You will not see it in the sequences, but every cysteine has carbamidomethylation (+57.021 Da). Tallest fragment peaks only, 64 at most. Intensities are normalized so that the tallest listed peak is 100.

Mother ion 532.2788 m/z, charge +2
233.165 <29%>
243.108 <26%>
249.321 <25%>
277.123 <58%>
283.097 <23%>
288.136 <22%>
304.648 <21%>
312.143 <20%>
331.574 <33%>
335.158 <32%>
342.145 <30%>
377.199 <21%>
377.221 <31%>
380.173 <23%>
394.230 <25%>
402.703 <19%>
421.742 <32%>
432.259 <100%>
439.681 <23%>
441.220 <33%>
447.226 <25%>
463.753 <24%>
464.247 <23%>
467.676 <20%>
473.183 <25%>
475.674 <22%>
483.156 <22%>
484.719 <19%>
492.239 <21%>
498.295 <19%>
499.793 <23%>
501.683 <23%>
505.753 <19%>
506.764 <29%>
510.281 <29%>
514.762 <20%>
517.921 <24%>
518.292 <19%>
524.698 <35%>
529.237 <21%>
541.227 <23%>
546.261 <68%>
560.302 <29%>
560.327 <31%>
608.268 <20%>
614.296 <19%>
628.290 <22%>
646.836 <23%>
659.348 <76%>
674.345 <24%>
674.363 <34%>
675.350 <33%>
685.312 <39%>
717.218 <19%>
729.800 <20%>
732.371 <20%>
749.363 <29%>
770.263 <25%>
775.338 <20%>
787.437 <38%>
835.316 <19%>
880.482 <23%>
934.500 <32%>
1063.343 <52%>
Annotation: 277.123 [b2] | 394.230 [y7^2] | 432.259 [y4] | 560.327 [y5] | 614.296 [b5-H2O] | 674.363 [y6] | 787.437 [y7] | 934.500 [y8]
Best hit: EFLNQGISR (0.95)
Modifications: none
Chemical formula: C46H74N14O15
Calculated monoisotopic mass: 1062.5458 Da
Error: -2.6 ppm
Termini: one end was not made by the enzyme

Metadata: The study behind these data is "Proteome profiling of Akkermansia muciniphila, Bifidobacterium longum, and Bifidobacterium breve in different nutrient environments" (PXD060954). The analysed material came from Akkermansia muciniphila ATCC BAA-835. The sample: strain: ATCC BAA-835; treatment: monoculture; medium: BHI base medium; material: cell pellet; time: 24 h. Proteolysis was carried out with trypsin. These spectra were measured on timsTOF Pro.